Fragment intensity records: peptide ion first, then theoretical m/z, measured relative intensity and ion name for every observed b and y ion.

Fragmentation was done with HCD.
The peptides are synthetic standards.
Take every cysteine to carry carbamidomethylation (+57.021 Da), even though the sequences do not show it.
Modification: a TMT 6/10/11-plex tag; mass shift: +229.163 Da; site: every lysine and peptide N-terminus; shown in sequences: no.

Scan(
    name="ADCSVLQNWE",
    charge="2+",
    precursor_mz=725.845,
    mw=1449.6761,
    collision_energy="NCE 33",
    ms2=[
    (148.060, 2, "y_1"),
    (301.207, 4, "b_1"),
    (334.140, 18, "y_2"),
    (416.234, 14, "b_2"),
    (448.183, 4, "y_3"),
    (576.265, 8, "b_3"),
    (663.297, 37, "b_4"),
    (762.365, 100, "b_5"),
    (875.449, 62, "b_6"),
    (1003.508, 35, "b_7"),
    (1117.551, 38, "b_8")
]
)

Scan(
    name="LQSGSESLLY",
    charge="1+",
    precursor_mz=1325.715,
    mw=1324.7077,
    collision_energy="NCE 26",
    ms2=[
    (343.254, 6, "b_1"),
    (471.313, 13, "b_2"),
    (558.345, 9, "b_3"),
    (615.366, 4, "b_4"),
    (702.398, 7, "b_5"),
    (831.441, 31, "b_6"),
    (918.473, 29, "b_7"),
    (983.468, 3, "y_9"),
    (1031.557, 68, "b_8"),
    (1144.641, 100, "b_9")
]
)

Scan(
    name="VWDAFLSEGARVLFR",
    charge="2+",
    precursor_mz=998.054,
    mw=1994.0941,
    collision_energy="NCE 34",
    ms2=[
    (175.119, 36, "y_1"),
    (329.239, 45, "b_1"),
    (515.318, 9, "b_2"),
    (630.345, 100, "b_3"),
    (683.385, 91, "y_12++"),
    (701.382, 9, "b_4"),
    (818.500, 18, "y_7"),
    (848.450, 9, "b_5"),
    (910.998, 9, "b_14++"),
    (1365.764, 18, "y_12")
]
)

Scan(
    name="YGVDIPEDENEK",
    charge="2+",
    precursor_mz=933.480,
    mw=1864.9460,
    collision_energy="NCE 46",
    ms2=[
    (376.276, 19, "y_1"),
    (393.234, 27, "b_1"),
    (450.255, 39, "b_2"),
    (505.318, 7, "y_2"),
    (549.323, 15, "b_3"),
    (619.361, 7, "y_3"),
    (664.350, 100, "b_4"),
    (748.404, 6, "y_4"),
    (777.434, 4, "b_5"),
    (863.431, 2, "y_5"),
    (1089.526, 4, "y_7")
]
)

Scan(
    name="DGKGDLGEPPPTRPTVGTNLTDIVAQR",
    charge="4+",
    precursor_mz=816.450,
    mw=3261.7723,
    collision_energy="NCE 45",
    ms2=[
    (175.119, 44, "y_1"),
    (303.178, 6, "y_2"),
    (345.197, 23, "b_1"),
    (374.215, 10, "y_3"),
    (402.219, 4, "b_2"),
    (408.753, 3, "b_4++"),
    (466.266, 100, "b_5++"),
    (473.283, 7, "y_4"),
    (515.288, 2, "y_9++"),
    (522.808, 14, "b_6++"),
    (551.319, 29, "b_7++"),
    (586.367, 65, "y_5"),
    (615.840, 65, "b_8++"),
    (664.367, 19, "b_9++"),
    (701.394, 13, "y_6"),
    (745.411, 4, "b_18+++"),
    (783.425, 5, "b_19+++"),
    (802.442, 12, "y_7"),
    (820.958, 3, "y_15++"),
    (871.481, 2, "y_16++"),
    (893.145, 3, "b_22+++"),
    (915.526, 6, "y_8"),
    (920.008, 5, "y_17++"),
    (931.525, 11, "b_5"),
    (968.534, 8, "y_18++"),
    (973.535, 4, "y_26+++"),
    (1017.061, 30, "y_19++"),
    (1029.569, 5, "y_9"),
    (1101.630, 5, "b_7"),
    (1130.616, 4, "y_10"),
    (1166.635, 3, "y_22++"),
    (1174.634, 3, "b_19++"),
    (1187.638, 17, "y_11"),
    (1230.673, 14, "b_8"),
    (1286.706, 6, "y_12"),
    (1387.754, 4, "y_13"),
    (1484.807, 17, "y_14")
]
)

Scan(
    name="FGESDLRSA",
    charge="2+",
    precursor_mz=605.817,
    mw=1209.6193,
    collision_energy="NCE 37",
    ms2=[
    (177.087, 7, "y_2"),
    (333.188, 3, "y_3"),
    (377.239, 9, "b_1"),
    (434.260, 4, "b_2"),
    (446.272, 100, "y_4"),
    (517.777, 11, "b_7++"),
    (561.299, 4, "y_5"),
    (563.303, 10, "b_3"),
    (648.331, 5, "y_6"),
    (650.335, 5, "b_4"),
    (765.362, 87, "b_5"),
    (834.395, 8, "y_8"),
    (878.446, 6, "b_6")
]
)

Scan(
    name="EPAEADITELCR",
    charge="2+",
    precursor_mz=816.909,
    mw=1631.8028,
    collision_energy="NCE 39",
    ms2=[
    (175.119, 27, "y_1"),
    (335.150, 8, "y_2"),
    (359.213, 100, "b_1"),
    (448.234, 25, "y_3"),
    (456.266, 6, "b_2"),
    (527.303, 9, "b_3"),
    (577.276, 5, "y_4"),
    (637.806, 2, "y_11++"),
    (656.345, 16, "b_4"),
    (678.324, 9, "y_5"),
    (727.382, 8, "b_5"),
    (791.408, 50, "y_6"),
    (842.409, 46, "b_6"),
    (906.435, 7, "y_7"),
    (955.493, 7, "b_7"),
    (977.472, 14, "y_8"),
    (1056.541, 4, "b_8"),
    (1106.515, 6, "y_9"),
    (1177.552, 7, "y_10"),
    (1185.584, 7, "b_9"),
    (1274.604, 54, "y_11"),
    (1298.668, 2, "b_10")
]
)

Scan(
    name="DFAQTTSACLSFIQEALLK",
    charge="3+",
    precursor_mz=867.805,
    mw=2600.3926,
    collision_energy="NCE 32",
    ms2=[
    (345.197, 5, "b_1"),
    (376.276, 100, "y_1"),
    (489.360, 56, "y_2"),
    (492.266, 6, "b_2"),
    (563.303, 9, "b_3"),
    (602.444, 27, "y_3"),
    (673.481, 30, "y_4"),
    (691.361, 17, "b_4"),
    (792.409, 10, "b_5"),
    (802.524, 22, "y_5"),
    (893.457, 15, "b_6"),
    (930.582, 26, "y_6"),
    (980.489, 14, "b_7"),
    (1043.666, 11, "y_7"),
    (1051.526, 24, "b_8"),
    (1190.735, 4, "y_8"),
    (1211.556, 13, "b_9"),
    (1277.767, 8, "y_9"),
    (1324.641, 9, "b_10"),
    (1411.672, 8, "b_11"),
    (1558.741, 6, "b_12"),
    (1671.825, 3, "b_13")
]
)

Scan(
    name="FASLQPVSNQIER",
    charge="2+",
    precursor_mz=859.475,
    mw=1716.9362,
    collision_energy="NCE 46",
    ms2=[
    (175.119, 74, "y_1"),
    (304.162, 10, "y_2"),
    (377.239, 79, "b_1"),
    (417.246, 8, "y_3"),
    (448.276, 66, "b_2"),
    (535.308, 100, "b_3"),
    (545.304, 6, "y_4"),
    (648.392, 36, "b_4"),
    (659.347, 5, "y_5"),
    (746.379, 5, "y_6"),
    (776.450, 41, "b_5"),
    (845.448, 2, "y_7"),
    (942.500, 11, "y_8"),
    (972.572, 1, "b_7"),
    (1070.559, 2, "y_9"),
    (1183.643, 1, "y_10"),
    (1270.675, 2, "y_11"),
    (1341.712, 2, "y_12")
]
)

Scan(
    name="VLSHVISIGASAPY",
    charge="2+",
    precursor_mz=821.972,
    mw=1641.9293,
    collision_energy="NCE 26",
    ms2=[
    (279.134, 100, "y_2"),
    (350.171, 10, "y_3"),
    (437.203, 1, "y_4"),
    (442.323, 1, "b_2"),
    (483.303, 20, "b_7++"),
    (529.355, 1, "b_3"),
    (539.845, 6, "b_8++"),
    (565.262, 3, "y_6"),
    (568.355, 41, "b_9++"),
    (603.874, 51, "b_10++"),
    (647.390, 31, "b_11++"),
    (666.414, 5, "b_4"),
    (678.346, 1, "y_7"),
    (682.909, 18, "b_12++"),
    (731.435, 4, "b_13++"),
    (765.482, 11, "b_5"),
    (878.566, 13, "b_6"),
    (965.598, 4, "b_7"),
    (1078.682, 5, "b_8"),
    (1135.704, 2, "b_9"),
    (1206.741, 3, "b_10"),
    (1293.773, 3, "b_11"),
    (1364.810, 7, "b_12")
]
)

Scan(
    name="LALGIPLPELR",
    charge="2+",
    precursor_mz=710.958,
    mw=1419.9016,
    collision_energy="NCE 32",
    ms2=[
    (175.119, 28, "y_1"),
    (288.203, 82, "y_2"),
    (343.254, 48, "b_1"),
    (414.291, 43, "b_2"),
    (514.298, 11, "y_4"),
    (527.375, 38, "b_3"),
    (584.397, 37, "b_4"),
    (697.481, 100, "b_5"),
    (724.435, 67, "y_6"),
    (794.534, 3, "b_6"),
    (837.519, 8, "y_7"),
    (894.541, 43, "y_8"),
    (907.618, 35, "b_7"),
    (1007.625, 28, "y_9"),
    (1078.662, 50, "y_10"),
    (1133.713, 32, "b_9"),
    (1246.797, 8, "b_10")
]
)